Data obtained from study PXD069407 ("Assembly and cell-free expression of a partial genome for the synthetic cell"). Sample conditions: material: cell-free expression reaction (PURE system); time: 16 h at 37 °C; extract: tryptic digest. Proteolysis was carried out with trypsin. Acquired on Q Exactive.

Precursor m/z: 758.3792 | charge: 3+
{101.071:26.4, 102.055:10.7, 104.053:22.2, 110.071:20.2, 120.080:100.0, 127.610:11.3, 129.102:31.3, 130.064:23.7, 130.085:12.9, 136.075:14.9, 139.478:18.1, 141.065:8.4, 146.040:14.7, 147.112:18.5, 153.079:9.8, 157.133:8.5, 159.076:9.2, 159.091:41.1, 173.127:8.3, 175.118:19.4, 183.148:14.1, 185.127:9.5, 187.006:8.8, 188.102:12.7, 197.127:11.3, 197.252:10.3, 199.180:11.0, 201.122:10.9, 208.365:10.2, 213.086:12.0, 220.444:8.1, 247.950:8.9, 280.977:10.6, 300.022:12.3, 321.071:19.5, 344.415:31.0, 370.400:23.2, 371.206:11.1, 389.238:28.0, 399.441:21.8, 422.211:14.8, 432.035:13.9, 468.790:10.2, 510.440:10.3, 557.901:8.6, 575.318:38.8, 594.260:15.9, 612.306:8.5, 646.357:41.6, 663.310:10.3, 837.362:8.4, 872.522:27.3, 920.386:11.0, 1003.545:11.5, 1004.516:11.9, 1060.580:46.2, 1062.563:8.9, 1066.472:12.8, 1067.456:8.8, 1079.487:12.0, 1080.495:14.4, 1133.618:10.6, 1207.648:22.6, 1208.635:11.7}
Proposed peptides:
  ANHVGDWGTQFGMLIAWLEK | 99%
Modified residues: none
Elemental formula: C105H153N27O28S
Calculated monoisotopic mass: 2272.1099 Da
Intensity explained: 54%
Bonds covered: 10 of 19
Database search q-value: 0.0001
Protein: Arginine--tRNA ligase (argS, Q8XCH2)
Measured neutral mass: 2272.116 Da
Order taken from the database: A1-V4, G5-D6, W7-G8, T9-Q10, G12-M13, L18-E19
Annotation:
- 101.071: imm Q
- 102.055: imm E
- 104.053: imm M
- 110.071: imm H
- 120.080: imm F
- 129.102: y1-H2O
- 130.085: y1-NH3
- 141.065: int GT-H2O
- 147.112: y1
- 157.133: int IA-CO
- 159.076: int GT
- 159.091: imm W
- 185.127: int IA
- 371.206: int IAW
- 389.238: y3
- 422.211: b4
- 575.318: y4
- 594.260: b6
- 646.357: y5
- 837.362: b8
- 872.522: y7
- 920.386: b9-H2O
- 1060.580: y9
- 1066.472: b10
- 1207.648: y10